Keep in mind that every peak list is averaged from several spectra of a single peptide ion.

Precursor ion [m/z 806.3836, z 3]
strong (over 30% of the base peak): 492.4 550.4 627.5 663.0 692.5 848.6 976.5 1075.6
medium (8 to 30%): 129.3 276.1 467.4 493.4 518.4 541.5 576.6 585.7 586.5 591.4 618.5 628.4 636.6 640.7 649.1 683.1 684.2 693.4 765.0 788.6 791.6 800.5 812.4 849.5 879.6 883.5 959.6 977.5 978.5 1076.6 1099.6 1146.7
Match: M(+15.99)GAVGHDQATDATAVQGVTVSETR (prob. 99%)
Formula: C97H161N31O39S; Bond coverage: 13 of 23
Fragment ions:
y4	492.4
y5	591.4
y6	692.5
y7	791.6
y8	848.6
y9	976.5
y10	1075.6
y11	1146.7
b3	276.1
b8	812.4
b9	883.5
b11	1099.6
b11^2	550.4
b12^2	585.7
b13^2	636.6
y9-NH3	959.6
b13-H2O^2	627.5
y19^3 or b14-H2O^2	663.0
precursor-H2O^3	800.5
y4 13C	493.4
y6 13C	693.4
y8 13C	849.5
y9 13C	977.5
y10 13C	1076.6

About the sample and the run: The sample was sourced from Zea mays. Fragmented using HCD. Fragment m/z values are accurate only to about 0.5.